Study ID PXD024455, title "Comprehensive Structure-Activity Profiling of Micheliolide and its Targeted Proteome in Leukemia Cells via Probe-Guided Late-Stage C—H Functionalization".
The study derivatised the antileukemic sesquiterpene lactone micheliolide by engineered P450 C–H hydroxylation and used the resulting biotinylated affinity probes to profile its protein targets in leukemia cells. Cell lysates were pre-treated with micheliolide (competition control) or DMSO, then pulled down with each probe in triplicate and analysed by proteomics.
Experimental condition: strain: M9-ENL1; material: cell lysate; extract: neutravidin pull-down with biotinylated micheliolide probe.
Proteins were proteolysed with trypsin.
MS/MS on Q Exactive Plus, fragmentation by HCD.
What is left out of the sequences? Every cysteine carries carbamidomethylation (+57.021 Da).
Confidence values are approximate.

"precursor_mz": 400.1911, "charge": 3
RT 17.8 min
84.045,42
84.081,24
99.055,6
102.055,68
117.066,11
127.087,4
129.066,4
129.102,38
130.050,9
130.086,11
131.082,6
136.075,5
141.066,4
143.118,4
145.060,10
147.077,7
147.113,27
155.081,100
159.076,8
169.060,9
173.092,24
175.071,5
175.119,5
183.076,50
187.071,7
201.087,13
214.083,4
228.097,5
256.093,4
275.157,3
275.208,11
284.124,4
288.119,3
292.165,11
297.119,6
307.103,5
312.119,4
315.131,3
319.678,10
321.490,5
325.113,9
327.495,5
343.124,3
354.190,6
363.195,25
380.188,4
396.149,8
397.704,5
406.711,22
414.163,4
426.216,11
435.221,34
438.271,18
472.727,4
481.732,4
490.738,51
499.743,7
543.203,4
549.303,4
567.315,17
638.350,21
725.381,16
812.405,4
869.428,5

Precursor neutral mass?
Multiplying (m/z − 1.00728) by 3 gives a neutral mass of 1197.551 Da.

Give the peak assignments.
147.113 y1 +K | 275.208 y2 +K | 438.271 y3 +Y | 567.315 y4 +E | 638.350 y5 +A | 319.678 y5(2+) | 725.381 y6 +S | 363.195 y6(2+) | 406.711 y7(2+) +S | 869.428 y8 +G | 435.221 y8(2+) | 499.743 y9(2+) +E | 201.087 b2 +EA | 129.102 y1-H2O | 130.086 y1-NH3 | 549.303 y4-H2O | 275.157 y4-H2O(2+) | 354.190 y6-H2O(2+) | 397.704 y7-H2O(2+) | 426.216 y8-H2O(2+) | 490.738 y9-H2O(2+) | 183.076 b2-H2O | 312.119 b3-H2O | 543.203 b6-H2O | 102.055 a1 | 173.092 a2 | 117.066 GS-CO internal | 131.082 SA-CO internal | 141.066 SA-H2O internal | 145.060 GS internal | 147.077 SS-CO internal | 159.076 SA internal | 169.060 EG-H2O internal | 175.071 SS internal | 187.071 EG internal | 288.119 SAE internal | 292.165 YK internal | 84.045 imm E-H2O | 84.081 imm K-NH3 | 136.075 imm Y

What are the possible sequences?
EAEGSSAEYKK
Confidence: firm

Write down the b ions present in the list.
b2.